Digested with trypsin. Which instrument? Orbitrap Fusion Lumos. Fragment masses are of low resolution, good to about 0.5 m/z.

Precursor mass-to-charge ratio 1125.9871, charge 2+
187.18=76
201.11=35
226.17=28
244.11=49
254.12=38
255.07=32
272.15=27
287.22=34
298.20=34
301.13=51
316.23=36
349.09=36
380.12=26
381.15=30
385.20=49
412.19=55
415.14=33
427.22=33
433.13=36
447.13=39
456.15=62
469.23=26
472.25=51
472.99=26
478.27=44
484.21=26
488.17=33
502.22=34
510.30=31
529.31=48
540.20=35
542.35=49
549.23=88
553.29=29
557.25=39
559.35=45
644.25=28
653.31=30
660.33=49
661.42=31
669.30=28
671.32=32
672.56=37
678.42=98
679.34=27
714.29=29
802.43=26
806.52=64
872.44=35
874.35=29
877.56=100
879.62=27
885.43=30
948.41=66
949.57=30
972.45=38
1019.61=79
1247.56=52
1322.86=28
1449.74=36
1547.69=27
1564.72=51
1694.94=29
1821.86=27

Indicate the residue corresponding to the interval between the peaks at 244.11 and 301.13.
The residue matching the gap of 57.02 is glycine (G), residue mass 57.02.

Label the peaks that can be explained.
b(3)-H2O = 226.17 | b(3) = 244.11 | b(4) = 301.13 | y(3) = 349.09 | b(5)-H2O = 412.19 | b(6)-H2O = 469.23 | y(4) = 478.27 | b(7)-H2O = 540.20 | y(5) = 549.23 | b(8)-H2O = 669.30 | y(6) = 678.42 | y(6) iso1 = 679.34 | b(9) = 802.43 | y(7) = 806.52 | y(8) = 877.56 | y(9) = 948.41 | y(9) iso1 = 949.57 | y(10) = 1019.61 | y(12) = 1247.56 | y(14) = 1449.74 | y(15)-NH3 = 1547.69 | y(15) = 1564.72 | y(18) = 1821.86

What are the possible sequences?
1. GGEGEGAEDSDDIAAAKEAEAMK (prob. 99%)

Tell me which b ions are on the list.
b3, b4 and b9.

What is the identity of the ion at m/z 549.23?
m/z 549.23 = y(5); the last 5 residues (AEAMK), charge 1+.

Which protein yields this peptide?
Uncharacterized protein (CHLRE_16g659950v5, A8J8M5), residues 149 to 171; the same sequence is also encoded elsewhere (other genes: 1).

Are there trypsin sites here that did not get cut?
Missed cleavages: 1; C-terminal to K17.